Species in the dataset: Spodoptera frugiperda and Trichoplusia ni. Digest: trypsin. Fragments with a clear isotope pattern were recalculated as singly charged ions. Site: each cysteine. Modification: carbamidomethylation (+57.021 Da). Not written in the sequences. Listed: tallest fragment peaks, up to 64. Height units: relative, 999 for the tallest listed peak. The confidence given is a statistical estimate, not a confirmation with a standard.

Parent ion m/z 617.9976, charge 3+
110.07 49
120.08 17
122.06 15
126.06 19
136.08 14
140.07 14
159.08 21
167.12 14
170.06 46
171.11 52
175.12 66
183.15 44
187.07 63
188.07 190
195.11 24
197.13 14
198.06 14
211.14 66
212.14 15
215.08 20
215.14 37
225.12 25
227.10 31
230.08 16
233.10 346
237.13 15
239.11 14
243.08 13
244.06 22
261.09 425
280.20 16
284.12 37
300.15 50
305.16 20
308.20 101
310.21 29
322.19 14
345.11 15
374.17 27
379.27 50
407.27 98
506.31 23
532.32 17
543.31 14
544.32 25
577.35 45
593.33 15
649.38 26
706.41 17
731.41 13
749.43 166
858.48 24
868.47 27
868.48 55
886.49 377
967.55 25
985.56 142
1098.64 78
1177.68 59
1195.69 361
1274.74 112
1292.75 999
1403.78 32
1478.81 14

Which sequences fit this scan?
MELGEPPLVHTAAAIFR (very high)

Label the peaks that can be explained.
immonium H (110.07), immonium F (120.08), int. GE-CO (159.08), int. PP-CO (167.12), int. LG (171.11), y1 (175.12), int. PL-CO (183.15), int. GE (187.07), int. PP (195.11), int. PL (211.14), int. EP (227.10), a2 (233.10), int. VH (237.13), int. HT (239.11), b2-H2O (243.08), b2 (261.09), int. GEP (284.12), int. ELG (300.15), y2-NH3 (305.16), int. PPL (308.20), int. PLV (310.21), y2 (322.19), b3 (374.17), int. PPLV (407.27), y4 (506.31), int. PPLVH (544.32), y5 (577.35), y7 (749.43), y8-H2O (868.48), y8 (886.49), y9-H2O (967.55), y9 (985.56), y10 (1098.64), y11-H2O (1177.68), y11 (1195.69), y12-H2O (1274.74), y12 (1292.75), y13-H2O (1403.78), y14 (1478.81)

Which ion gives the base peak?
The peak at m/z 1292.75 is y12: the last 12 residues (PPLVHTAAAIFR), charge 1+.

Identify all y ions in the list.
y1, y2, y4, y5, y7, y8, y9, y10, y11, y12 and y14.

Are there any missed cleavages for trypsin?
Count: 0.

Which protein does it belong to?
proteasome endopeptidase complex (LOC118263013, A0A2H1VFD5, Spodoptera frugiperda), residues 93 to 109.